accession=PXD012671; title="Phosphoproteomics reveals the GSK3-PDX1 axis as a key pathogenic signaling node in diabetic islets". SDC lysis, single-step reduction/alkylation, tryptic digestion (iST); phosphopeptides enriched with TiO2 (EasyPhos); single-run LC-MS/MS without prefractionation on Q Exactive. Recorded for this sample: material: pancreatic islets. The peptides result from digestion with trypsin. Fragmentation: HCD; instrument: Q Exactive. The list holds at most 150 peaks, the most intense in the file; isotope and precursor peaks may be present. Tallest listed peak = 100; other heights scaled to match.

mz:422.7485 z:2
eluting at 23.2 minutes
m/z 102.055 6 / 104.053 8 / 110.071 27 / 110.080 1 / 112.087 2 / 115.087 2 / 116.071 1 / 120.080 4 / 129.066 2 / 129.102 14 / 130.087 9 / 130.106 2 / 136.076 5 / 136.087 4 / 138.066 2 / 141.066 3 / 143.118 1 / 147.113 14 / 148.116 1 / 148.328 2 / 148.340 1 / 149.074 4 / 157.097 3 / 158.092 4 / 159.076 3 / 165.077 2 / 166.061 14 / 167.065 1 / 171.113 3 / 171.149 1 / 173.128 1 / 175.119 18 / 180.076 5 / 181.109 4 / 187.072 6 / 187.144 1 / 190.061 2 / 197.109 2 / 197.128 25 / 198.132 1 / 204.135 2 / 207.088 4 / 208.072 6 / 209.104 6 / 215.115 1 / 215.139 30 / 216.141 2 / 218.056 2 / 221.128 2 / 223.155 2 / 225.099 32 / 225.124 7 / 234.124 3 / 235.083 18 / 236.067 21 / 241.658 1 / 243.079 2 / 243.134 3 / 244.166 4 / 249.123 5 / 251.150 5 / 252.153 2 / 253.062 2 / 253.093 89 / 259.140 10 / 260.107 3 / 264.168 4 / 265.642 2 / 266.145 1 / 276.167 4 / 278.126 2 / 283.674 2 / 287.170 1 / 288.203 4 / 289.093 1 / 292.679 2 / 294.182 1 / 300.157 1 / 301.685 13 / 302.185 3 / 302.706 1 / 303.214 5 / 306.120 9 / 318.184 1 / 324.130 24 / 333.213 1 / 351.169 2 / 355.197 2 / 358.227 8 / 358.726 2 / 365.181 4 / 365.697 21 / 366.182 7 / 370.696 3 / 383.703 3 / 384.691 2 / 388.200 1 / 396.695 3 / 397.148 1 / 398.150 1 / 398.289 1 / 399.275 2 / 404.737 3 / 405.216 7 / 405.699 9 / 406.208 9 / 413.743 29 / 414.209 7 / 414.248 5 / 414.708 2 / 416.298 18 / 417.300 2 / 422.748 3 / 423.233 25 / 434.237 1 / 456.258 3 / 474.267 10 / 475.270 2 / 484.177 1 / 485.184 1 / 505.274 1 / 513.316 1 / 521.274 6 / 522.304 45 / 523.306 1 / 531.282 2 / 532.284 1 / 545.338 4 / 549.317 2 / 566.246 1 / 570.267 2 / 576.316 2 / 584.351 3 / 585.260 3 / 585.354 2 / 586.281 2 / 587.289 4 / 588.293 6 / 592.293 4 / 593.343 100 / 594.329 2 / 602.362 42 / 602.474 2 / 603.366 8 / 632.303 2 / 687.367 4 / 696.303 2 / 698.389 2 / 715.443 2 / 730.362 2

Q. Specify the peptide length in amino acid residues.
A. Number of residues: 7.

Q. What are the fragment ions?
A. 147.113 = y1 +K; 303.214 = y2 +R; 416.298 = y3 +L; 545.338 = y4 +E; 602.362 = y5 +G; 301.685 = y5^2+; 715.443 = y6 +L; 358.227 = y6^2+; 243.134 = b2 +EL; 300.157 = b3 +G; 698.389 = b6 +ELR; 129.102 = y1-H2O; 130.087 = y1-NH3; 398.289 = y3-H2O; 399.275 = y3-NH3; 264.168 = y4-H2O^2+; 584.351 = y5-H2O; 292.679 = y5-H2O^2+; 225.124 = b2-H2O; 102.055 = a1; 215.139 = a2; 413.743 = prec-H2O^2+; 422.748 = prec^2+; 456.258 = int GELR; 112.087 = imm. R-NH3; 130.106 = y1-H2O isotope; 148.116 = y1 isotope; 216.141 = a2 isotope; 302.185 = y5^2+ isotope; 358.726 = y6^2+ isotope; 414.248 = prec-H2O^2+ isotope; 417.300 = y3 isotope; 585.354 = y5-H2O isotope; 603.366 = y5 isotope

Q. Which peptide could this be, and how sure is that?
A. ELGELRK (0.99)

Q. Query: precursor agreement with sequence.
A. The calculated m/z comes out at 422.7480, for an error of +1.2 ppm.